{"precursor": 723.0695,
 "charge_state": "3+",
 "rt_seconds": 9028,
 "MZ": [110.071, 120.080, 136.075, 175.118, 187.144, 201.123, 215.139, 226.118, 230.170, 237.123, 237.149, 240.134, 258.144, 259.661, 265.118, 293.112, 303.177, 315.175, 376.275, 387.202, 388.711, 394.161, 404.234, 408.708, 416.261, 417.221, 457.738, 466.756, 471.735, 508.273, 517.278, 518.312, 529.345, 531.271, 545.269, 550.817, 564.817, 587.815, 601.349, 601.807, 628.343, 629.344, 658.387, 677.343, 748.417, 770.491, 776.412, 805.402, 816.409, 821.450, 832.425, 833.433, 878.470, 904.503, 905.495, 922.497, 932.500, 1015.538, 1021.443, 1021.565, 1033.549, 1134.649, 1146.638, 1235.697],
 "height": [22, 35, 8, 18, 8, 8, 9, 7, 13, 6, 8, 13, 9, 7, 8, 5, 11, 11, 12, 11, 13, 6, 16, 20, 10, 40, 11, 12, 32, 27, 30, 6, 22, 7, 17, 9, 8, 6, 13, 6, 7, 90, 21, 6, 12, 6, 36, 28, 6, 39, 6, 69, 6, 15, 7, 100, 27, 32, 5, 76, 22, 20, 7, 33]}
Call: (+229.16)-SSPQFGVTLVTYELLQR
Estimated probability: 99%
Modified residues: a TMT 6/10/11-plex tag on the N-terminus | Molecular formula: C96[13C]4H160N23[15N]O29 | Monoisotopic mass: 2166.1888 Da | Precursor error: -1.0 ppm | Intensity explained: 68% | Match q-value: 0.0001 | Neutral mass: 2166.187 Da
Peak identities:
ion	m/z
y1	175.118
y2	303.177
y3	416.261
y4	529.345
y5	658.387
y6	821.450
y7	922.497
y8	1021.565
y9	1134.649
y10	1235.697
b2	404.234
b4	629.344
b5	776.412
b6	833.433
b7	932.500
b8	1033.549
b9	1146.638
b6-NH3	816.409
b8-H2O	1015.538
a4	601.349
a5	748.417
a7	904.503
internal-TL-CO	187.144
internal-VT	201.123
internal-TL	215.139
internal-PQ	226.118
internal-TY-CO	237.123
internal-GVT-H2O	240.134
internal-GVT	258.144
internal-TY	265.118
internal-YE	293.112
internal-TYE	394.161
Imm-F	120.080
Imm-Y	136.075
intact tag	230.170

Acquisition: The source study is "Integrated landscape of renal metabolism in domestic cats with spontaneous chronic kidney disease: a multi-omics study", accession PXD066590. In terms of species, the sample is from Felis catus. The protease here was trypsin. Recorded on Orbitrap Fusion Lumos.